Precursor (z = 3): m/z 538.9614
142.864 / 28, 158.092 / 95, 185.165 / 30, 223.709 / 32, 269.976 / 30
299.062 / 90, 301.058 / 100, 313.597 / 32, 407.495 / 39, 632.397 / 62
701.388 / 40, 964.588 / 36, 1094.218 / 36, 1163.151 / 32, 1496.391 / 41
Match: GRSVSLTTFYRTAR [0.60]
Neutral mass: 1613.862 Da
Peak annotations: y1-17 (158.09), b7 (701.39)

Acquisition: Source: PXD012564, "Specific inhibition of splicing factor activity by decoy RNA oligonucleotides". The sample is from Homo sapiens. Sample details: strain: HEK293; material: nuclear extract; extract: biotinylated RNA oligonucleotide pull-down. Peptides were produced with trypsin as the protease. MS used: Q Exactive. Note that fragments of known charge are reported as if singly charged.